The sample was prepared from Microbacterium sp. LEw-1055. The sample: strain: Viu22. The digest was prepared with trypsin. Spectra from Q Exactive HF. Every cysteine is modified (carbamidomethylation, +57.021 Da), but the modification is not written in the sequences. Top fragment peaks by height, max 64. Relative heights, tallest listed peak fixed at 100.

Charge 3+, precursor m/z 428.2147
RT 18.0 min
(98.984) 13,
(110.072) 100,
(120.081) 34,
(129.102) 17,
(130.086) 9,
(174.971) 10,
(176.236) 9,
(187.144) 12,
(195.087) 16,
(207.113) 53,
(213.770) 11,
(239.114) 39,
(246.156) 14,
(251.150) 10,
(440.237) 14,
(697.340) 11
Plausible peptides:
#1 SFTHLDAAGHAR 90%
Formula: C55H83N19O17 | Share of listed intensity explained: 78% | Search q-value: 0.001 | Observed mass: 1281.622 Da | Stretches of unproven order: S1-L5, D6-A8, G9-H10, A11-R12
Labelled peaks:
(98.984) 13 ?,
(110.072) 100 imm H,
(120.081) 34 imm F,
(129.102) 17 ?,
(130.086) 9 ?,
(174.971) 10 ?,
(176.236) 9 ?,
(187.144) 12 ?,
(195.087) 16 internal GH,
(207.113) 53 a2,
(213.770) 11 ?,
(239.114) 39 internal TH,
(246.156) 14 y2,
(251.150) 10 internal HL,
(440.237) 14 y4,
(697.340) 11 y7